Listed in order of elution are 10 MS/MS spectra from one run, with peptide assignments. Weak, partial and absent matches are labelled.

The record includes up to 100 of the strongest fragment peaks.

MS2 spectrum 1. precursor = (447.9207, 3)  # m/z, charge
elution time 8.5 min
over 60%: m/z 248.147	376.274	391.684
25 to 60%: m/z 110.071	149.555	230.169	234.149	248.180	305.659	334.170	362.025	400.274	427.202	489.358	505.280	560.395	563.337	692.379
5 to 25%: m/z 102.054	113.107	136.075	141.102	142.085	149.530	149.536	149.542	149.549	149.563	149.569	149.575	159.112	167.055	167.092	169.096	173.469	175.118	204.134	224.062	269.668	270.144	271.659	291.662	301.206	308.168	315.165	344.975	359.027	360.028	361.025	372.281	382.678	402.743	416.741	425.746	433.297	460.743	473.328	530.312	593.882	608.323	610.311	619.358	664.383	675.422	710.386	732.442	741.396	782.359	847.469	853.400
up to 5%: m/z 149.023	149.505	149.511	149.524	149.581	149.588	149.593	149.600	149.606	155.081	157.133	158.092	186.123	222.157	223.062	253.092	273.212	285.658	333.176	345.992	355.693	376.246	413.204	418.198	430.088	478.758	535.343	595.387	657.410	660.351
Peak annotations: no assignments
Match: none found

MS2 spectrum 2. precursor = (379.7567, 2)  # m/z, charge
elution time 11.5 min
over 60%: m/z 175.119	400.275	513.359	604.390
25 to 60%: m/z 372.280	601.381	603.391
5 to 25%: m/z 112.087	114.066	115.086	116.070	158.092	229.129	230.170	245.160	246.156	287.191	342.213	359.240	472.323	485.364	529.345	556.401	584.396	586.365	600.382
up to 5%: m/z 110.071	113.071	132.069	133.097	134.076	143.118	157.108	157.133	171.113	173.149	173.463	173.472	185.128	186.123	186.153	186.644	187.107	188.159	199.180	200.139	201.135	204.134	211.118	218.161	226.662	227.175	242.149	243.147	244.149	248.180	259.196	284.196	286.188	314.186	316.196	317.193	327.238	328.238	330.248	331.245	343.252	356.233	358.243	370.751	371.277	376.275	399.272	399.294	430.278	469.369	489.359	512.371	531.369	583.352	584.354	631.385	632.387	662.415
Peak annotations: no assignments
Match: none found

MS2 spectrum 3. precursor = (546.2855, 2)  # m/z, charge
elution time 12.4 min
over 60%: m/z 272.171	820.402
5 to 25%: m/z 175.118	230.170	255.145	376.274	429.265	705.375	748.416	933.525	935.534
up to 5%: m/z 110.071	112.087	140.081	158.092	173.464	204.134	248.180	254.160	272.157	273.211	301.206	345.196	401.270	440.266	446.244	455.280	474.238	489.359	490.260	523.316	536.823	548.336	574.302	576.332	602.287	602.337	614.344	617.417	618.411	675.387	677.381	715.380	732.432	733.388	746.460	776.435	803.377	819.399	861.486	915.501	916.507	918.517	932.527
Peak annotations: 175.12 = y1 | 272.17 = y2 | 301.21 = b1 | 429.27 = b2 | 576.33 = b3 | 705.38 = b4 | 820.40 = b5 | 158.09 = y1-NH3 | 254.16 = y2-H2O | 255.15 = y2-NH3 | 803.38 = b5-NH3 | 273.21 = a1 | 401.27 = a2 | 548.34 = a3 | 677.38 = a4 | 112.09 = immonium R-NH3 | 230.17 = tag ion
Match: [TMT6plex]-AQFEDPR, probability 90%

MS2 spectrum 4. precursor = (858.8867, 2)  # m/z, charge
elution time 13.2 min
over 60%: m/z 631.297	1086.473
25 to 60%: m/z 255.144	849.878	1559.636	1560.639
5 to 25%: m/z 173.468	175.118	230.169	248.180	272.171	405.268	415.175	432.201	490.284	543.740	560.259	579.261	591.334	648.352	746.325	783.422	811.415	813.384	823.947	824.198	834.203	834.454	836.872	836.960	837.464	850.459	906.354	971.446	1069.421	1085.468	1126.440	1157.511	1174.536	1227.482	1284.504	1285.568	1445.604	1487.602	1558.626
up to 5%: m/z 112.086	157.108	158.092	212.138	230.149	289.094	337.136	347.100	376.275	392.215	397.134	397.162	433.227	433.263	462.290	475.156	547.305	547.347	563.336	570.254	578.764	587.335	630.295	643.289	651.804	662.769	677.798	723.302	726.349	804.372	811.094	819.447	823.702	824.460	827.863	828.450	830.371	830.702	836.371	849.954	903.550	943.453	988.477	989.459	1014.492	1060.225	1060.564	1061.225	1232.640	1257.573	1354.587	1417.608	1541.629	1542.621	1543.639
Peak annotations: no assignments
Match: not identified

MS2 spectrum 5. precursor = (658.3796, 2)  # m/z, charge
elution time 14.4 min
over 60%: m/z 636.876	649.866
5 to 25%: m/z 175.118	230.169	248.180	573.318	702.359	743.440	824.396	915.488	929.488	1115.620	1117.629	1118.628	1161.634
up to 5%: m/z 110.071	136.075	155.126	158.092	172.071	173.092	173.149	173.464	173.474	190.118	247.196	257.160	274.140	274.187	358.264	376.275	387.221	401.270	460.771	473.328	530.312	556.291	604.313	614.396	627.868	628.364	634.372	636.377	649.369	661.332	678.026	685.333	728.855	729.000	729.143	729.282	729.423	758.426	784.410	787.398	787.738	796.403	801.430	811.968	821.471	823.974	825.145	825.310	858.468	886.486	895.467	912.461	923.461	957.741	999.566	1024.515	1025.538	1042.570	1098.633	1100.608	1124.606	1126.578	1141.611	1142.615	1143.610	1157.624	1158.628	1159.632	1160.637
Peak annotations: no assignments
Match: no peptide assigned

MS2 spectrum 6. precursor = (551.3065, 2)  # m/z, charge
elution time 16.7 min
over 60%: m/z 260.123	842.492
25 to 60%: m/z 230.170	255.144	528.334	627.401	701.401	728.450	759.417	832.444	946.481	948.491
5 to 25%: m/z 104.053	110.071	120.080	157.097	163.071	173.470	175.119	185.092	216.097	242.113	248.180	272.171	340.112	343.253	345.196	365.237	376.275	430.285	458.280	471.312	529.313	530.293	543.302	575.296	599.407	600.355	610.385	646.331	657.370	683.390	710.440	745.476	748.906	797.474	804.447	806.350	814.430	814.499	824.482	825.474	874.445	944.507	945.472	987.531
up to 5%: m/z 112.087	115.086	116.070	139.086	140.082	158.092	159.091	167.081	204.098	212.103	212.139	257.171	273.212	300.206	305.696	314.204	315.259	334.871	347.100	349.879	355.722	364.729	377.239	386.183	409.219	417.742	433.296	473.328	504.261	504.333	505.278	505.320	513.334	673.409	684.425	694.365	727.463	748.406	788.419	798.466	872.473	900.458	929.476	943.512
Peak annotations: no assignments
Match: no confident match

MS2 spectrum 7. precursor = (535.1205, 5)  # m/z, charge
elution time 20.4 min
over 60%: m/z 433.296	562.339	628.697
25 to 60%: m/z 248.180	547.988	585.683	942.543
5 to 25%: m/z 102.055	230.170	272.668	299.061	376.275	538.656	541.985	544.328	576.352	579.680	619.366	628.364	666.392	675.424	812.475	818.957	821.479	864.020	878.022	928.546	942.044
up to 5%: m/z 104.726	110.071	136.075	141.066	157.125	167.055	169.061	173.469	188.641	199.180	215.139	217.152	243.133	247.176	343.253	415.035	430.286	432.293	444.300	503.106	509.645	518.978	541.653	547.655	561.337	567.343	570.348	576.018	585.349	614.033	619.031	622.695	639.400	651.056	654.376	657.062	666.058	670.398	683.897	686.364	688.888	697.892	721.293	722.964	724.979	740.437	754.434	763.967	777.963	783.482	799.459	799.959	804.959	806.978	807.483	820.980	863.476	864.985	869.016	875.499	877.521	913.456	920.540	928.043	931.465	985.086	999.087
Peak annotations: no assignments
Match: not identified

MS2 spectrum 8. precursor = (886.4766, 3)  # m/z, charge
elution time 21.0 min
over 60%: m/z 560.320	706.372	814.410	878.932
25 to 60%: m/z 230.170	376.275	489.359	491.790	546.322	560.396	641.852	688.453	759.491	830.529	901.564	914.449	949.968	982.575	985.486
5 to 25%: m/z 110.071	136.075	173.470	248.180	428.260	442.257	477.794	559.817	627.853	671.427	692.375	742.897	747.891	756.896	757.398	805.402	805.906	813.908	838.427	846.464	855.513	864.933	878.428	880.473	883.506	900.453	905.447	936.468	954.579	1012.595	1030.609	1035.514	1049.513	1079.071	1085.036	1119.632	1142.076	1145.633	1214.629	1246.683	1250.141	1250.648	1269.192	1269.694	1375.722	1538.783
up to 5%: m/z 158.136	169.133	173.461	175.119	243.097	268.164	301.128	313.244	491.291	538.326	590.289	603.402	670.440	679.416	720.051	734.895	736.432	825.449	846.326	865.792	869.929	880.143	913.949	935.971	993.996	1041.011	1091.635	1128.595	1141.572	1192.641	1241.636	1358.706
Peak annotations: no assignments
Match: unknown

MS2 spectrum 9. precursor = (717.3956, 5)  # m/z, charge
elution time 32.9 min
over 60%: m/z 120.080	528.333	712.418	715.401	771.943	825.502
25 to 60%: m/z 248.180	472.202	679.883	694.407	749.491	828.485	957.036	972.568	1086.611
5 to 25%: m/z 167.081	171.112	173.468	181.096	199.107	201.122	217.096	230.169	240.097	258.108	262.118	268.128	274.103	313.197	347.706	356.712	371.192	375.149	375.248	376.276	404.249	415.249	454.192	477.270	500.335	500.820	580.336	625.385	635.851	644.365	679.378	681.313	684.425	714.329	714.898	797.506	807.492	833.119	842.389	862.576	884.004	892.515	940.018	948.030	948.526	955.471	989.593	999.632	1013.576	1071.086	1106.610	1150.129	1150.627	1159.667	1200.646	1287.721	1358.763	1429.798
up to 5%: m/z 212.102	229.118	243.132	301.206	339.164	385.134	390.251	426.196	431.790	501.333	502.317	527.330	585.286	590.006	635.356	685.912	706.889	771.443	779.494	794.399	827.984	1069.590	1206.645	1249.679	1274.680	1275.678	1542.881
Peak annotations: no assignments
Match: no reliable match

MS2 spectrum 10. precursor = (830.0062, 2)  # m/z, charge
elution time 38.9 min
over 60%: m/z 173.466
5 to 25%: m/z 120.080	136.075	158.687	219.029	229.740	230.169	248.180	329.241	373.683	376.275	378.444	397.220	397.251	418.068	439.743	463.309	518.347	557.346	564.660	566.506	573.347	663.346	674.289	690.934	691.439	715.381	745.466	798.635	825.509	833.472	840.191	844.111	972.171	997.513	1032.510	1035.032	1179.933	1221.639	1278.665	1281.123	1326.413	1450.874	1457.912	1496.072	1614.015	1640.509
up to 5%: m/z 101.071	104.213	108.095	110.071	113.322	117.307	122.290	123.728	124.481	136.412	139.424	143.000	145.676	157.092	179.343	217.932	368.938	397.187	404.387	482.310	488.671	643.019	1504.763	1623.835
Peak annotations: no assignments
Match: not identified

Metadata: The sample derives from Thermochaetoides thermophila. The digestion used trypsin. These are HCD spectra acquired on Q Exactive Plus.